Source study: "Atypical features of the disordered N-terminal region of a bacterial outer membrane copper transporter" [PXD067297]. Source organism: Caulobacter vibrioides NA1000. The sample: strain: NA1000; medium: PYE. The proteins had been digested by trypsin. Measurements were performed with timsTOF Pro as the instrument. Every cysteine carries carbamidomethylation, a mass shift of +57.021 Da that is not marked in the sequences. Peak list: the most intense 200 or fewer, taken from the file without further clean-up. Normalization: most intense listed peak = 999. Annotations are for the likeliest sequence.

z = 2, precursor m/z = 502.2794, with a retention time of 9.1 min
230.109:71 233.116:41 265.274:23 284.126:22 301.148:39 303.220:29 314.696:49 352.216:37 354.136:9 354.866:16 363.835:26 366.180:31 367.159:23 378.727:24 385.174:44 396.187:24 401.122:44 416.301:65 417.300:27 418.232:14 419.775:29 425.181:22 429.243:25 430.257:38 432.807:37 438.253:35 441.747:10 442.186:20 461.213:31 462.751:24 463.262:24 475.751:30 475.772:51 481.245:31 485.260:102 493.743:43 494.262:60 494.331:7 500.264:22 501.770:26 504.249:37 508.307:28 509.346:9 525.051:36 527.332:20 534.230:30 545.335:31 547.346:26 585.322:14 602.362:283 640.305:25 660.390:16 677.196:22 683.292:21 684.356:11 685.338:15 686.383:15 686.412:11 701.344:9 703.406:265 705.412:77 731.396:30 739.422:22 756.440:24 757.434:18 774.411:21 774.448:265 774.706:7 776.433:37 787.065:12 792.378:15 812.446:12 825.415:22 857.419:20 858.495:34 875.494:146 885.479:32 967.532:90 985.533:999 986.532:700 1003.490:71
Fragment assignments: 230.109: b2, 284.126: b3-NH3, 301.148: b3, 303.220: y2, 378.727: y7-H2O++, 385.174: b4-NH3, 416.301: y3, 417.300: y3 13C, 429.243: y8-H2O++, 438.253: y8++, 442.186: b5-NH3, 527.332: y4-H2O, 545.335: y4, 602.362: y5, 686.383: y6-NH3, 701.344: b7, 703.406: y6, 756.440: y7-H2O, 757.434: y7-NH3, 774.448: y7, 875.494: y8
Shortlist:
#1 QTATGELKR, probability 0.99
Calculated mass: 1002.5458 Da | Precursor mass error: -1.6 ppm | Bonds covered: 7 of 8 | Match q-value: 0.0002 | Protein match: TonB-dependent receptor (CCNA_01859, A0A0H3C8C8) | Protein positions: 506-514 | Species: Caulobacter vibrioides | Termini: one end was not made by the enzyme